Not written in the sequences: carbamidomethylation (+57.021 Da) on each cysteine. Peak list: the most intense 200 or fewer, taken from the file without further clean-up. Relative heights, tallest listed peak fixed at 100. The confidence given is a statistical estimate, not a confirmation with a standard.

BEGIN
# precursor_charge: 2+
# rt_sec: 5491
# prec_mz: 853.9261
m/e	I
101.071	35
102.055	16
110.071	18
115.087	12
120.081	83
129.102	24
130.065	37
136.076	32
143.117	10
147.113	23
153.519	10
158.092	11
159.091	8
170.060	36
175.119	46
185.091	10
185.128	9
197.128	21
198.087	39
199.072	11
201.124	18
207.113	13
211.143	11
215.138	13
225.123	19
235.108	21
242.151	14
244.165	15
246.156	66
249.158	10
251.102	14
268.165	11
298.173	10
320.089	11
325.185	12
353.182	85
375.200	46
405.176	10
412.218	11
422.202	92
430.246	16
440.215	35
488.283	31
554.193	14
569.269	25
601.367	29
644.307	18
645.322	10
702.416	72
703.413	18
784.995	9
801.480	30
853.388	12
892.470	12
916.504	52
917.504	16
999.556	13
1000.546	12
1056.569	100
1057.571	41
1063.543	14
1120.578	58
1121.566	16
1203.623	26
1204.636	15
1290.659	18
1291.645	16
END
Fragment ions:
  101.071 imm Q
  102.055 imm E
  120.081 imm F
  158.092 y1-17
  175.119 y1
  197.128 a2
  201.124 int. VT
  207.113 b2-18
  215.138 int. TL
  225.123 b2
  235.108 int. SF
  242.151 int. LQ
  246.156 y2
  320.089 int. GM[Oxidation]D
  325.185 a3
  353.182 b3
  375.200 y3
  412.218 a4
  422.202 b4-18
  440.215 b4
  488.283 y4
  569.269 b5-18
  601.367 y5
  644.307 b6
  702.416 y6
  703.413 y6 13C
  801.480 y7
  916.504 y8
  917.504 y8 13C
  1056.569 y10-64
  1057.571 y10-64 13C
  1063.543 y9
  1120.578 y10
Peptide: [Gln->pyro-Glu]-QLQSFGM[Oxidation]DVTLLEAR
Match confidence: confident, 99%
Other candidates: -
Modifications: cyclisation to pyroglutamate on the N-terminus and oxidation on M7 | Chemical formula: C74H119N19O25S | Monoisotopic mass: 1705.8345 Da | Precursor mass error: +1.8 ppm | Intensity explained: 68% | Bond coverage: 13 of 14 | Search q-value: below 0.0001 | From protein: Lysine-specific histone demethylase 1A (KDM1A, O60341)

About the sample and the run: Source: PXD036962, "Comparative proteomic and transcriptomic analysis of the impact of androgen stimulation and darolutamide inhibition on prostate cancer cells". The sample is from Homo sapiens. Androgen-sensitive VCaP prostate cancer cells were stimulated with the synthetic androgen R1881 and treated with the AR antagonist darolutamide, and profiled by label-free proteomics at two time points. The study compares protein responses with transcript responses to androgen stimulation and AR inhibition. Sample conditions: strain: VCaP; material: prostate cancer cell line. The digesting enzyme was trypsin. MS/MS on Q Exactive Plus, fragmentation by HCD.